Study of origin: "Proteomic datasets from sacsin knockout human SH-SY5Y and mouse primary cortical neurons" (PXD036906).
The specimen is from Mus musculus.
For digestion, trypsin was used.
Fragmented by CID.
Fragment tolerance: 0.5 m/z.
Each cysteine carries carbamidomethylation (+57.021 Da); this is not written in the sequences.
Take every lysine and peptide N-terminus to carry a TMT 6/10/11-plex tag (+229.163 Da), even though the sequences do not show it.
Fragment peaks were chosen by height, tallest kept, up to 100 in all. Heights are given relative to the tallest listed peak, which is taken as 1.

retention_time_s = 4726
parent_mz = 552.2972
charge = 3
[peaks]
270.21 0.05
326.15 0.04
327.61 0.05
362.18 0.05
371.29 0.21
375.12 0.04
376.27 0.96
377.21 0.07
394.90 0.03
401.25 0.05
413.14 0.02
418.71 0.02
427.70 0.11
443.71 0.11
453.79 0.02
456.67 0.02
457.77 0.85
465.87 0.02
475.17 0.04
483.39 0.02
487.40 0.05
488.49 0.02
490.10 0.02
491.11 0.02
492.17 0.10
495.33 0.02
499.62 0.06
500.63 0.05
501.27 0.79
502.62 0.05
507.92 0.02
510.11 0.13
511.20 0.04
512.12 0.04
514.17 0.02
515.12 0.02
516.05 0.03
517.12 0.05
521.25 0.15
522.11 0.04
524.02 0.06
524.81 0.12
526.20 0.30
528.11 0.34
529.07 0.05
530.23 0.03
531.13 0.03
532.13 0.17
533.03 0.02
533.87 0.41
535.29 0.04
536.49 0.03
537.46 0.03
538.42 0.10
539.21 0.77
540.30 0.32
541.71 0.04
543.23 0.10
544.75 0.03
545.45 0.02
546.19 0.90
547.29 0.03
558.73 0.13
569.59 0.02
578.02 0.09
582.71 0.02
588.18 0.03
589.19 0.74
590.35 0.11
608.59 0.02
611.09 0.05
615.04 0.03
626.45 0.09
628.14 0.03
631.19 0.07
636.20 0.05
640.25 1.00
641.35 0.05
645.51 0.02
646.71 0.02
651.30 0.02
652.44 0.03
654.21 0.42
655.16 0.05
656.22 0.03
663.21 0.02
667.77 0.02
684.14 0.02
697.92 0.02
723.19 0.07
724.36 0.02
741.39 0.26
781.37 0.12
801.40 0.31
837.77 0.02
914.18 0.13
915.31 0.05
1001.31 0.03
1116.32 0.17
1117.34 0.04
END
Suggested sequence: DMIPDLSDYK (99%)
Molecular formula: C68[13C]8H121N13[15N]2O23S; Calculated mass: 1653.8690 Da; Precursor error: +0.5 ppm; Bond coverage: 6 of 9; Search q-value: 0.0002; Residues the ladder does not order: D1-I3, P4-D5
Fragment ions:
| m/z | ion |
|---|---|
| 376.27 | y1 |
| 539.21 | y2 |
| 654.21 | y3 |
| 741.39 | y4 |
| 371.29 | y4++ |
| 427.70 | y5++ |
| 533.87 | y7++ |
| 589.19 | b3 |
| 801.40 | b5 |
| 914.18 | b6 |
| 457.77 | b6++ |
| 1001.31 | b7 |
| 501.27 | b7++ |
| 1116.32 | b8 |
| 558.73 | b8++ |
| 640.25 | b9++ |
| 521.25 | y2-H2O |
| 524.81 | y7-H2O++ |
| 492.17 | b7-H2O++ |
| 546.19 | parent-H2O+++ |
| 377.21 | y1 isotope |
| 522.11 | y2-H2O isotope |
| 540.30 | y2 isotope |
| 655.16 | y3 isotope |
| 915.31 | b6 isotope |
| 1117.34 | b8 isotope |